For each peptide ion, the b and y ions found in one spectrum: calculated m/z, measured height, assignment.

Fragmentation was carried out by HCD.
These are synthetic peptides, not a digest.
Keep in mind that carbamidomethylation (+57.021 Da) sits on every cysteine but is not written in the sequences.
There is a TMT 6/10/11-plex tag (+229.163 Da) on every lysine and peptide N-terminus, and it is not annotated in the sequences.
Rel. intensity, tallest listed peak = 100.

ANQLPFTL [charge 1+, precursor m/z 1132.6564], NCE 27
301.207 3 b1
415.250 5 b2
477.271 5 y4
543.309 30 b3
590.355 2 y5
656.393 100 b4
753.446 3 b5
900.514 9 b6
1001.562 11 b7

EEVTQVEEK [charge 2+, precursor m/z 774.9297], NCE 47
359.213 75 b1
376.276 32 y1
488.255 100 b2
505.318 15 y2
587.324 29 b3
634.361 10 y3
688.371 18 b4
733.429 6 y4
816.430 15 b5
861.488 1 y5
915.498 3 b6
962.536 3 y6
1044.541 2 b7

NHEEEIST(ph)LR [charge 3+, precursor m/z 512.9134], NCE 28
175.119 15 y1
241.140 18 b2++
288.203 29 y2
305.661 56 b3++
344.213 6 b1
370.182 57 b4++
434.704 100 b5++
481.272 43 b2
491.246 22 b6++
534.762 6 b7++
556.249 11 y4
610.315 8 b3
669.333 7 y5
739.357 3 b4
798.376 3 y6
868.400 8 b5
927.418 5 y7

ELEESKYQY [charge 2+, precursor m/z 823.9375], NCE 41
182.081 2 y1
359.213 100 b1
472.297 42 b2
587.840 19 b6++
601.339 65 b3
669.371 8 b7++
730.382 58 b4
733.401 4 b8++
817.414 34 b5
830.461 13 y4
917.493 20 y5
1046.536 11 y6
1175.578 7 y7
1288.662 6 y8

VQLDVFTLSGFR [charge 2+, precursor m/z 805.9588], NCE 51
175.119 63 y1
322.187 6 y2
329.239 71 b1
379.209 8 y3
457.297 55 b2
466.241 9 y4
570.381 13 b3
579.325 5 y5
680.373 3 y6
685.408 100 b4
784.477 13 b5
827.441 1 y7
926.509 3 y8
931.545 2 b6

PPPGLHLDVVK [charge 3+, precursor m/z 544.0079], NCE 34
327.223 2 b1
376.276 34 y1
401.765 1 y5++
414.750 100 b6++
470.295 19 y6++
471.292 20 b7++
475.344 43 y2
528.806 82 b8++
574.413 29 y3
578.350 31 b4
603.874 1 y9++
627.874 2 b10++
652.400 5 y10++
689.440 55 y4
691.434 71 b5
802.524 26 y5
828.493 3 b6
939.582 1 y6

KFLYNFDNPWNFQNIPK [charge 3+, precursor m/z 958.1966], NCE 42
294.218 3 b1++
367.752 7 b2++
376.276 18 y1
424.294 11 b3++
473.328 100 y2
505.826 8 b4++
562.847 17 b5++
586.413 7 y3
587.428 14 b1
636.381 5 b6++
693.895 29 b7++
700.456 5 y4
734.497 8 b2
750.916 20 b8++
799.443 2 b9++
828.514 3 y5
847.581 6 b3
975.582 2 y6
1010.644 3 b4
1089.625 1 y7
1124.687 4 b5
1271.755 1 b6
1386.782 4 b7
1500.825 3 b8

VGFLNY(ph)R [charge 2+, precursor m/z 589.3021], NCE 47
175.119 84 y1
329.239 38 b1
386.260 74 b2
418.149 20 y2
532.192 12 y3
533.328 100 b3
645.276 13 y4
646.413 20 b4
760.456 14 b5
792.344 5 y5
849.365 21 y6

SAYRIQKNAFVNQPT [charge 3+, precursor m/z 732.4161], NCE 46
120.066 13 y1
217.118 100 y2
317.202 21 b1
354.206 8 b4++
388.239 33 b2
474.777 1 b6++
551.303 17 b3
624.351 2 y9++
653.406 12 b7++
707.404 5 b4
710.427 20 b8++
745.946 10 b9++
819.480 5 b10++
820.488 4 b5
926.036 3 b12++
948.546 7 b6
1247.695 1 y9

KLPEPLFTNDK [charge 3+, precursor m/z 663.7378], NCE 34
294.218 11 b1++
350.760 28 b2++
353.700 1 y4++
376.276 37 y1
399.286 4 b3++
427.234 2 y5++
463.807 100 b4++
491.303 11 y2
512.334 34 b5++
532.303 12 y7++
568.876 59 b6++
587.428 11 b1
605.346 22 y3
642.410 30 b7++
645.351 2 y9++
692.934 8 b8++
700.512 11 b2
706.393 33 y4
749.955 2 b9++
807.469 11 b10++
853.462 23 y5
926.608 11 b4
966.546 4 y6
1063.599 17 y7
1136.744 2 b6
1283.813 1 b7
1289.694 5 y9

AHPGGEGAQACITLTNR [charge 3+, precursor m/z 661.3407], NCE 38
175.119 10 y1
219.637 2 b2++
268.163 2 b3++
289.162 4 y2
296.674 12 b4++
301.207 23 b1
325.185 14 b5++
389.706 23 b6++
390.210 19 y3
418.217 69 b7++
438.266 100 b2
453.735 34 b8++
503.294 13 y4
517.764 38 b9++
553.283 13 b10++
574.298 10 y10++
592.340 4 b4
604.341 40 y5
633.298 3 b11++
649.362 4 b5
717.425 20 y6
772.878 2 y15++
778.405 5 b6
835.426 5 b7
877.456 28 y7
904.452 2 b16++
906.463 10 b8
948.493 26 y8
1034.522 3 b9
1076.552 8 y9
1105.559 2 b10
1147.589 3 y10
1204.610 4 y11

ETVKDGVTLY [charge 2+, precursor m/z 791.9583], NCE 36
182.081 3 y1
295.165 3 y2
359.213 19 b1
460.260 18 b2
516.310 100 b5++
544.821 47 b6++
559.329 15 b3
594.355 52 b7++
644.879 57 b8++
701.421 22 b9++
916.587 2 b4
1024.588 10 y7
1031.614 14 b5
1088.635 10 b6
1123.656 5 y8
1187.704 4 b7
1224.704 8 y9
1288.751 2 b8

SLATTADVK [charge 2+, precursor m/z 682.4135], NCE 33
317.202 35 b1
376.276 47 y1
430.286 31 b2
475.344 100 y2
501.323 38 b3
590.371 13 y3
602.371 14 b4
661.408 19 y4
703.419 16 b5
762.456 21 y5
774.456 6 b6
863.504 25 y6
889.483 79 b7
934.541 23 y7
988.551 16 b8
1047.625 14 y8

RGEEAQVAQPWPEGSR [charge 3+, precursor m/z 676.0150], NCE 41
175.119 15 y1
262.151 2 y2
273.138 4 y5++
286.671 6 b3++
319.172 26 y3
351.193 21 b4++
386.271 5 b1
386.711 13 b5++
448.215 6 y4
450.740 100 b6++
500.275 27 b7++
535.793 19 b8++
545.268 60 y5
572.335 4 b3
599.823 9 b9++
701.378 13 b4
731.347 13 y6
772.415 18 b5
828.400 58 y7
900.474 34 b6
956.458 4 y8
999.542 7 b7
1027.496 11 y9
1070.579 11 b8
1126.564 2 y10
1198.638 5 b9